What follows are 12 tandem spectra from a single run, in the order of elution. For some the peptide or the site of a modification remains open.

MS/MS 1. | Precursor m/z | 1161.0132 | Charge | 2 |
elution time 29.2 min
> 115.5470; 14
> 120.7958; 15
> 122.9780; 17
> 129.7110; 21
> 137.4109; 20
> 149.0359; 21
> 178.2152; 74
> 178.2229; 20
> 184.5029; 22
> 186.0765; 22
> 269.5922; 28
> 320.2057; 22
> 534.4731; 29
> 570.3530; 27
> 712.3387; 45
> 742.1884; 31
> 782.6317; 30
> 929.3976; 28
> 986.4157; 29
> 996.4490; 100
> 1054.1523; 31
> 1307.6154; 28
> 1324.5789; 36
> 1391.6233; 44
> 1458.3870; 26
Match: no confident match

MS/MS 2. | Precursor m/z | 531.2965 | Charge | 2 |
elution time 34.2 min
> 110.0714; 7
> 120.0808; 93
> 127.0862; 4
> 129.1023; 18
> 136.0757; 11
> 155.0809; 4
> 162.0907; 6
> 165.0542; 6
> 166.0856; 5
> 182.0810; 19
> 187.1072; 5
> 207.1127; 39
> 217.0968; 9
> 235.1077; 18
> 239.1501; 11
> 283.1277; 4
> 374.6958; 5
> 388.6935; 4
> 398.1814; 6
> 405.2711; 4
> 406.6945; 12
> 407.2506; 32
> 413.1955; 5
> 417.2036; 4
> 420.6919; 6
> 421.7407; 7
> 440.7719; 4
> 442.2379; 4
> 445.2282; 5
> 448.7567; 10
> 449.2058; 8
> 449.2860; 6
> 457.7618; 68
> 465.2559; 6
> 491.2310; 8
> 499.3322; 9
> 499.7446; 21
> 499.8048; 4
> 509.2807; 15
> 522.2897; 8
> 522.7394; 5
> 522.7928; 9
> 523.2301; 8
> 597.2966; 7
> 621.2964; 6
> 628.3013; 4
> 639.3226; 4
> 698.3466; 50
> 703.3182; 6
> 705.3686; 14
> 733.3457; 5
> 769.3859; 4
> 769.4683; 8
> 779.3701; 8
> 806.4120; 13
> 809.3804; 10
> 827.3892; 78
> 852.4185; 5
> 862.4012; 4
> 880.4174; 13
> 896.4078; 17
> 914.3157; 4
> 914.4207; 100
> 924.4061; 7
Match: VRTPTNARF [50%]
Interpreted peaks:
immonium F: 120.08
y6: 705.37
y7: 806.41
b2-NH3: 239.15
b8^2: 448.76
p-NH3^2: 522.79
p-H2O^2: 522.29
y1: 166.09

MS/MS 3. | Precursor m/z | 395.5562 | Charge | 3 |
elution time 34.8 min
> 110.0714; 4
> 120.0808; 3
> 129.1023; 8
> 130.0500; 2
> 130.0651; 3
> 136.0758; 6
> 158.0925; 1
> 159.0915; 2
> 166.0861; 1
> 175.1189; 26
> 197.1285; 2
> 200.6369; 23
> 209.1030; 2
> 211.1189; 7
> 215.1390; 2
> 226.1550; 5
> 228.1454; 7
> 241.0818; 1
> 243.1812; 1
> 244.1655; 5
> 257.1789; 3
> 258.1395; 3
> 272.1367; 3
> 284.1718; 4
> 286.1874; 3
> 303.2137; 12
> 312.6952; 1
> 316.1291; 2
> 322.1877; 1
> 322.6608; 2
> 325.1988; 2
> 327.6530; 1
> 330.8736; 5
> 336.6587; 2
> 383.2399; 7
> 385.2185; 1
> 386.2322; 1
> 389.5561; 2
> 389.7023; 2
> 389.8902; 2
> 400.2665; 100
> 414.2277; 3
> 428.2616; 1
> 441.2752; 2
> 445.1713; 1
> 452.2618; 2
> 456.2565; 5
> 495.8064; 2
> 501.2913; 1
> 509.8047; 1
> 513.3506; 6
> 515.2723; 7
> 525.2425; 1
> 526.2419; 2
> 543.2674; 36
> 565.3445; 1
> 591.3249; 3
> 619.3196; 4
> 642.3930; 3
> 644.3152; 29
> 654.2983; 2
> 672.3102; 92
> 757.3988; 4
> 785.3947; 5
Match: no reliable match
Part of the spectrum fits: DRLAYIAHPK/3 at m/z 395.22, with y2 244.17, b2 272.14, b3 385.22, y4 452.26, b4 456.26, y5 565.34, b5 619.32

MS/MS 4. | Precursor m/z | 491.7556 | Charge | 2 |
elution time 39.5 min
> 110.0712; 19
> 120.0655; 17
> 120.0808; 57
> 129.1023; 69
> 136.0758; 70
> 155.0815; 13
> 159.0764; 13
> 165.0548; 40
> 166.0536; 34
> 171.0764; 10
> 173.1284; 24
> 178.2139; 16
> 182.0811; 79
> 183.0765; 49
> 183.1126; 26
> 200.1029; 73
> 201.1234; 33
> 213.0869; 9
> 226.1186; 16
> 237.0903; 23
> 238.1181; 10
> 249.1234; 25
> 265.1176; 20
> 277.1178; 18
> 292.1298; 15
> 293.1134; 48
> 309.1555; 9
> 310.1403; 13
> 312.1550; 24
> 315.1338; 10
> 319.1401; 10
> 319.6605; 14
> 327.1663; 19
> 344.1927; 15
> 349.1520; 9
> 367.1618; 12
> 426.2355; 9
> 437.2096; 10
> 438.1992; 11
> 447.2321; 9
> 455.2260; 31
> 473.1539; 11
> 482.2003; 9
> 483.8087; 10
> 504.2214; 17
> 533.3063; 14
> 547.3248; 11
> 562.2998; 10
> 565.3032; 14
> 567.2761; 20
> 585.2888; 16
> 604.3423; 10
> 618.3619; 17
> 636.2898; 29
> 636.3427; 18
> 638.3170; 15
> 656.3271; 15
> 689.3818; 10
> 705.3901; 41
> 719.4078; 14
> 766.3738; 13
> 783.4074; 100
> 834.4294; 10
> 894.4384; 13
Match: AQFAKSLAM[+15.9949] [98%]
Interpreted peaks:
y7: 783.41
b2: 200.10
immonium F: 120.08
b2-NH3: 183.08
y1: 166.05
y2: 237.09
y6: 636.34
y5: 565.30
y7-CH4SO: 719.41
y8-NH3: 894.44
y7-NH3: 766.37
y4: 437.21
y8-H2O^2: 447.23

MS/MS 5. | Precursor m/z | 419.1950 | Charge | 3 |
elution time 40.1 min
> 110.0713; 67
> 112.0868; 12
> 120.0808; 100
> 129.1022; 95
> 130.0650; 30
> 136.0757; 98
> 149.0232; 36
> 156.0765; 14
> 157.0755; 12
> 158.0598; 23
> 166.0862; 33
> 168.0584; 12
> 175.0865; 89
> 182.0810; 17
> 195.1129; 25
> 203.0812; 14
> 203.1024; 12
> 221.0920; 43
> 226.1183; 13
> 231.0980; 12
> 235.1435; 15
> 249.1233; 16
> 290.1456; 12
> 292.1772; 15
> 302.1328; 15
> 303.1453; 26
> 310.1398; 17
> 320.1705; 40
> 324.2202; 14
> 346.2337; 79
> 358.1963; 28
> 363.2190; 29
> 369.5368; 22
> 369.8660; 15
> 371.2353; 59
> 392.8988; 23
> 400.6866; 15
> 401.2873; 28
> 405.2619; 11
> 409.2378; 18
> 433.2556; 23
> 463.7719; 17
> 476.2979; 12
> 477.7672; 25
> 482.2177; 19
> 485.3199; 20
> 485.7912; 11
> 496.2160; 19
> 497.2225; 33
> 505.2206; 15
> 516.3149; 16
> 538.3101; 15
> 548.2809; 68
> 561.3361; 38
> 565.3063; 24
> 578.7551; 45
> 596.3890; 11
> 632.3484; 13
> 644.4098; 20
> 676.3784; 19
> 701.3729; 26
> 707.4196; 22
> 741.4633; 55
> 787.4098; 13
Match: none found

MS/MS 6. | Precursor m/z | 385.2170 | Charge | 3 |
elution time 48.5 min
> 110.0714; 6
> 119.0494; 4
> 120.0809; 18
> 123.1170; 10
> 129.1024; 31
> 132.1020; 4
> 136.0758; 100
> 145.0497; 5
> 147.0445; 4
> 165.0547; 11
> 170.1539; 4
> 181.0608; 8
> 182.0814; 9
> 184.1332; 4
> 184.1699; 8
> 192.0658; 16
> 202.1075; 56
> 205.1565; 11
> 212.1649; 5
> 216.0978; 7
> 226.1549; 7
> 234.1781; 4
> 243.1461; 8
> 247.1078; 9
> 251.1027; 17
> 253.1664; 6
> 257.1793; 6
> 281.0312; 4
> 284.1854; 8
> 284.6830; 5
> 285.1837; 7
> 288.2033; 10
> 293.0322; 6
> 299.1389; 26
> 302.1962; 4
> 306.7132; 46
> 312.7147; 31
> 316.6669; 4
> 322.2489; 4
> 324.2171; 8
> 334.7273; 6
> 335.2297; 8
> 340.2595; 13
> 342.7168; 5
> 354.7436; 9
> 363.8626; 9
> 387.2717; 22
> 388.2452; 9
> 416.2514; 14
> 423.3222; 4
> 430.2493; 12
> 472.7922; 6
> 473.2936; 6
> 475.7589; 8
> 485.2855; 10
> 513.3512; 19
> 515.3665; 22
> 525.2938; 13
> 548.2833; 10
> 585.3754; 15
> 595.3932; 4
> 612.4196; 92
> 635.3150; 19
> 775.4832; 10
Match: SQYYPKLRV [95%]
Interpreted peaks:
immonium Y: 136.08
y5: 612.42
y5^2: 306.71
y3: 387.27
y4: 515.37
y8-NH3^2: 525.29
y6: 775.48
y6^2: 388.25
b2: 216.10
y5-NH3: 595.39

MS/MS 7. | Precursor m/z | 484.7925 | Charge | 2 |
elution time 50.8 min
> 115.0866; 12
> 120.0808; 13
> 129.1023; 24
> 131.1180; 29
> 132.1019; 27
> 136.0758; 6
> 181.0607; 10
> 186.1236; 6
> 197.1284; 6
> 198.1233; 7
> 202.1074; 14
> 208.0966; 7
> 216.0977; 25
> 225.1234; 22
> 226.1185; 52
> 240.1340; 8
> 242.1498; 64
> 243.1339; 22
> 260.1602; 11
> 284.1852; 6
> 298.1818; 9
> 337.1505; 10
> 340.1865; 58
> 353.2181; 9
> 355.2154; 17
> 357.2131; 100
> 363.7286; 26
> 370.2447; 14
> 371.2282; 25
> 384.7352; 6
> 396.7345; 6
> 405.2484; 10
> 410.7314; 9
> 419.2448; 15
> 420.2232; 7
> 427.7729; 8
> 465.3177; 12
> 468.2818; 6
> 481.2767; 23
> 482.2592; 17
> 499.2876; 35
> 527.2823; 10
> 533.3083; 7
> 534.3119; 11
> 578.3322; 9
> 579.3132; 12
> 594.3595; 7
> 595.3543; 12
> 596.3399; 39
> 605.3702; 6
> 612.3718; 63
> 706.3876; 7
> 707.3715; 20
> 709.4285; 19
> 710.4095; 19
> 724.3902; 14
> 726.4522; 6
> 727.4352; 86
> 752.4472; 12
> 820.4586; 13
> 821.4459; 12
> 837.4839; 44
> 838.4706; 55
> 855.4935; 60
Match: GALKEPLQL [90%] / IQKLEPQI [5%]
Different peptides fit this precursor.
Interpreted peaks, assuming the first:
y6: 727.44
b3: 242.15
internal EPL: 340.19
b8: 837.48
b6: 596.34
b5: 499.29
y1: 132.10
internal LKE: 371.23
b5-H2O: 481.28
y2-NH3: 243.13
y6-NH3: 710.41
b7: 709.43
b5-NH3: 482.26
b7^2: 355.22
b8^2: 419.24
b4: 370.24
b8-NH3: 820.46
b6-NH3: 579.31
y2: 260.16
b8-NH3^2: 410.73
b4-NH3: 353.22
b6-H2O: 578.33
internal LKEP: 468.28

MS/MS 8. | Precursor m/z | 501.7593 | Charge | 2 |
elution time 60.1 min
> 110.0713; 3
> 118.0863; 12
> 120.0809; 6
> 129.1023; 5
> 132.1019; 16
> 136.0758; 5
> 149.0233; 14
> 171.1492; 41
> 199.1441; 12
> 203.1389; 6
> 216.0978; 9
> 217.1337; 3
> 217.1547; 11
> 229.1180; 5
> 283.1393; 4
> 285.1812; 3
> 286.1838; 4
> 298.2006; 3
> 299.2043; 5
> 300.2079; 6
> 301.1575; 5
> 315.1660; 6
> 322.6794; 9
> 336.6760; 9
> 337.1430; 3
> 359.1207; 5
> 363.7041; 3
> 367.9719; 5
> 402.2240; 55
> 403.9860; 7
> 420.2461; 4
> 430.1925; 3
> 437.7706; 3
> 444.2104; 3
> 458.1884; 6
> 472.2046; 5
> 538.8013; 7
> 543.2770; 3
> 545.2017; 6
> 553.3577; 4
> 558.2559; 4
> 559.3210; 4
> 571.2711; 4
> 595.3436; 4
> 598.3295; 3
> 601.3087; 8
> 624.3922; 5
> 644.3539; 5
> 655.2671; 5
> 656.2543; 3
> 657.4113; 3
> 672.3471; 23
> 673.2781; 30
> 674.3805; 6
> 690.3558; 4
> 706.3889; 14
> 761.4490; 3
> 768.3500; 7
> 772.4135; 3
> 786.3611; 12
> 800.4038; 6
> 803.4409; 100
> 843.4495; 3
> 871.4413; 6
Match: SQVDQDLVV [99%]
Interpreted peaks:
b6: 673.28
y2-H2O: 199.14
b7: 786.36
y1: 118.09
y2: 217.15
b2: 216.10
b7-H2O: 768.35
b3: 315.17
b6-H2O: 655.27
b5: 558.26
b6-NH3: 656.25
b4: 430.19

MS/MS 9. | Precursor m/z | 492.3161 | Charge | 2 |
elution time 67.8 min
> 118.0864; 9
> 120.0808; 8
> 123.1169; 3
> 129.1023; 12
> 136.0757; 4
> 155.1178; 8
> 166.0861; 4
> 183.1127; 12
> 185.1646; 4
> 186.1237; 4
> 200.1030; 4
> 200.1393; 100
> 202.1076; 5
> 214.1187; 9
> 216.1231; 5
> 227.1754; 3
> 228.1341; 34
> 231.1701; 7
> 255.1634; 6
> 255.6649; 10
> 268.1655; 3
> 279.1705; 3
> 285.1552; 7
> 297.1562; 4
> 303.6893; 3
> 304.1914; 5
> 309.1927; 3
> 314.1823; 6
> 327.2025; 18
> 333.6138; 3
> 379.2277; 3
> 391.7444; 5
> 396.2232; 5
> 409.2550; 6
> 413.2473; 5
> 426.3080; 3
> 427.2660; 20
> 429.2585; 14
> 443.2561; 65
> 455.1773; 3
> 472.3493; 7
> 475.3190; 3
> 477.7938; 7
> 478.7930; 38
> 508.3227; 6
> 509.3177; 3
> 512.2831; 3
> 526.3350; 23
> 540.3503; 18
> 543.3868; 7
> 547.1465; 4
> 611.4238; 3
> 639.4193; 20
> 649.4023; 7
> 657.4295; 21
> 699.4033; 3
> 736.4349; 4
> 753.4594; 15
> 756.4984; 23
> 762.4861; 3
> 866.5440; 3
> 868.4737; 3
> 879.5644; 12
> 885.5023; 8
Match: NLVNAKLLV [95%]
Interpreted peaks:
a2: 200.14
b2: 228.13
y7: 756.50
y6: 657.43
internal NAKL: 427.27
b3: 327.20
b7: 753.46
y1: 118.09
y5: 543.39
y4: 472.35
internal VNA: 285.16
y2: 231.17
internal NAK: 314.18
internal VNAK: 413.25
b7-NH3: 736.43
b8: 866.54
b5: 512.28
b3-H2O: 309.19
internal AKLL: 426.31

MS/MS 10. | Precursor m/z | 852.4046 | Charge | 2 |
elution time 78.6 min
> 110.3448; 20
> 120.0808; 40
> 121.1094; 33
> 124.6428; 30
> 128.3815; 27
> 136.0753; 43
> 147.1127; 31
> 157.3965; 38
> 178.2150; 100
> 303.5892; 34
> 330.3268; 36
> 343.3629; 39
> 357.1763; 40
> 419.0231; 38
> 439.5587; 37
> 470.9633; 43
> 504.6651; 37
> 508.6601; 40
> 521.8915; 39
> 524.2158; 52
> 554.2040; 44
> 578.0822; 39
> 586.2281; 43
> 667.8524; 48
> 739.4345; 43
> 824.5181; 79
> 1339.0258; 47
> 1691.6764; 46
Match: no reliable match

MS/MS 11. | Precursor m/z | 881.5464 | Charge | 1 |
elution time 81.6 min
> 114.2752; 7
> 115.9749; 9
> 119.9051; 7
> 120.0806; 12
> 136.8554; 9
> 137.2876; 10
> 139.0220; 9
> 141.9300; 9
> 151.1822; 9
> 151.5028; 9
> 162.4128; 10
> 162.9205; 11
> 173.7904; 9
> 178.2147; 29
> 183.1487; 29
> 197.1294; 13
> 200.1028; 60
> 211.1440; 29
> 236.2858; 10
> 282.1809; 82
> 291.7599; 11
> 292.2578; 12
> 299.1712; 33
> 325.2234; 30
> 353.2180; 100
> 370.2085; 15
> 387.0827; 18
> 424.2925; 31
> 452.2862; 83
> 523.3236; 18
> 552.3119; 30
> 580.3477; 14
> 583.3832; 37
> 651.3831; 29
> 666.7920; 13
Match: AQVPLAAVI [90%]
Interpreted peaks:
internal PLAA: 353.22
internal PLAAV: 452.29
internal PLA: 282.18
b2: 200.10
y6: 583.38
b3: 299.17
b7: 651.38
b6: 580.35

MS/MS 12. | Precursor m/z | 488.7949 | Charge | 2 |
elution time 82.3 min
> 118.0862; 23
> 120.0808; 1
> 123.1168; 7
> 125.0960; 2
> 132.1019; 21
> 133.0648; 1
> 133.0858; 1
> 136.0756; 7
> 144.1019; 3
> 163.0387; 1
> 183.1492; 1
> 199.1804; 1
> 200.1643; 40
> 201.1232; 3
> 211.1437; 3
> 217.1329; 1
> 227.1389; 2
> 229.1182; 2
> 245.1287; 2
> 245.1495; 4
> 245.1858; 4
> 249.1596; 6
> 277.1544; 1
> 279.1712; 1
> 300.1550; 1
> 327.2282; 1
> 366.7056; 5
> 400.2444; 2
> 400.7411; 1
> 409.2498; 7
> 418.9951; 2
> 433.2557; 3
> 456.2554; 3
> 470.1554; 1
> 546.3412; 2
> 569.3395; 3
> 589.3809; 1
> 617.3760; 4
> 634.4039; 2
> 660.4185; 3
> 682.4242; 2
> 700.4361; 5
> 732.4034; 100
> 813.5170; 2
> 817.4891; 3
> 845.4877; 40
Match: YLRIADLI [98%]
Interpreted peaks:
b6: 732.40
b7: 845.49
y1: 132.10
immonium Y: 136.08
a2: 249.16
b6^2: 366.71
y6: 700.44
y2: 245.19
b5: 617.38
b3: 433.26
internal DL-CO: 201.12
a7: 817.49
internal RIAD: 456.26
y7: 813.52
y6-H2O: 682.42
b4: 546.34
internal DL: 229.12
internal IAD: 300.16
b2: 277.15
a5: 589.38

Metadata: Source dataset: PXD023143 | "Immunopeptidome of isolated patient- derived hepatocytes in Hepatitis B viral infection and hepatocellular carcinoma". Species sampled: Homo sapiens. Conditions of this sample: extract: HLA-I bound peptides (immunoprecipitation). Undigested sample; no protease applied. The fragmentation method was HCD, and the measurements were made on Orbitrap Fusion Lumos.